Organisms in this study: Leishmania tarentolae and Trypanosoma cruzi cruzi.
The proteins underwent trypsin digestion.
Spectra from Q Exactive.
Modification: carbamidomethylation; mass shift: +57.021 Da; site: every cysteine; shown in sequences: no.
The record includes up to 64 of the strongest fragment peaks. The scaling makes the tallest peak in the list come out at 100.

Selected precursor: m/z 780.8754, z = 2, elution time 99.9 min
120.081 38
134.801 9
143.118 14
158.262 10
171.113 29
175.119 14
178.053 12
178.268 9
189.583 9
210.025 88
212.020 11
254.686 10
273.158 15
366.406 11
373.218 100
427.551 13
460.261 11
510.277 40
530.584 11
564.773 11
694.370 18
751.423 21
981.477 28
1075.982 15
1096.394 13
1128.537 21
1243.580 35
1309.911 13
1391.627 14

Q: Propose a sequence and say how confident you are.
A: VAFDFDDQLHPTR (0.99)

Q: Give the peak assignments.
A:
m/z 175.119: y1
m/z 373.218: y3
m/z 510.277: y4
m/z 751.423: y6
m/z 981.477: y8
m/z 1128.537: y9
m/z 564.773: y9²⁺
m/z 1243.580: y10
m/z 171.113: b2
m/z 143.118: a2
m/z 120.081: immonium F

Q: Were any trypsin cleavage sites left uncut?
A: The peptide contains none.

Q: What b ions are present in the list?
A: b2.

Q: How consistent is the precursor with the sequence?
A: m/z calculated: 780.8757. Resulting error: -0.4 ppm.